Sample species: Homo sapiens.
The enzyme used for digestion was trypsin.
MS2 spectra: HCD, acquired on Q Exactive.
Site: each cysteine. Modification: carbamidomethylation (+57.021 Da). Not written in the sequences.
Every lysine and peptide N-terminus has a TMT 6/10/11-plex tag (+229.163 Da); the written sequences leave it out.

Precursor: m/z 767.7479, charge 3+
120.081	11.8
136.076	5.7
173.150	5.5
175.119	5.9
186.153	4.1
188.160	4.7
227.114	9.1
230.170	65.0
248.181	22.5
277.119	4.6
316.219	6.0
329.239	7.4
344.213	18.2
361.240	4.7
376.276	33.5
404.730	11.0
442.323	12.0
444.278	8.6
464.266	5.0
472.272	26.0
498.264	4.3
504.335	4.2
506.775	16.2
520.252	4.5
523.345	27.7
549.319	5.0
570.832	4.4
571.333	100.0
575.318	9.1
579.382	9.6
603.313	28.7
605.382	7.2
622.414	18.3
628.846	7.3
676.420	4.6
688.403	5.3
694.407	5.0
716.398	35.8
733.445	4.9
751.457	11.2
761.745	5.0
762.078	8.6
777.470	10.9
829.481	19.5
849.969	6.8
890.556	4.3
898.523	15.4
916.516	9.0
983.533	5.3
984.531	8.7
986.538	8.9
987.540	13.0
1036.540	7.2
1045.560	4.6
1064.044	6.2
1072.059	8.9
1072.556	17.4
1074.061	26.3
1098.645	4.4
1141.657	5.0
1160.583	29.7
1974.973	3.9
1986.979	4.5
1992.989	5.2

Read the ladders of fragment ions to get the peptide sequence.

The 3+ precursor at m/z 767.7479 corresponds to a neutral mass of 2300.222 Da.

y ladder from the C-terminus, baseline water + proton = 19.018:
y1 376.276: +357.258 = K(+229.16)
y2 523.345: +147.069 = F
y3 622.414: +99.069 = V
y4 751.457: +129.043 = E
y5 898.523: +147.066 = F
y7 1141.657: +243.134 = possibly R + S (order not shown)
The last y ion falls 1159.57 short of MH+, which corresponds to a gap that this step does not resolve

We read the b series from the N-terminus, starting from a proton (1.007):
b1 344.213: +343.206 = N with the terminal +229.16
b2 472.272: +128.059 = Q
b3 603.313: +131.041 = M
b4 716.398: +113.085 = L/I
b5 829.481: +113.083 = L/I
b6 916.516: +87.035 = S
b7 1045.560: +129.044 = E
b8 1160.583: +115.023 = D

From these steps alone: NQMLLSED{243.134}FEVFK. L is written for L/I.

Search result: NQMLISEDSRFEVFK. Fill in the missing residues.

SR weighs 243.133, for the gap of 243.134.
Total: 2300.224 Da calculated, 2300.222 Da from the precursor.

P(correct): 0.99
Annotation: 571.333 -> y7^2+; 230.170 -> whole tag; 716.398 -> b4; 376.276 -> y1; 1160.583 -> b8; 603.313 -> b3; 523.345 -> y2; 472.272 -> b2; 829.481 -> b5; 622.414 -> y3; 344.213 -> b1; 898.523 -> y5; 120.081 -> imm F; 751.457 -> y4; 575.318 -> a3; 916.516 -> b6; 444.278 -> a2; 762.078 -> precursor-17^3+; 628.846 -> y8^2+; 605.382 -> y3-17; 849.969 -> y12^2+; 316.219 -> a1; 688.403 -> a4; 761.745 -> precursor-18^3+; 1141.657 -> y7; 733.445 -> y4-18; 1045.560 -> b7; 277.119 -> internal FE; 520.252 -> internal SRFE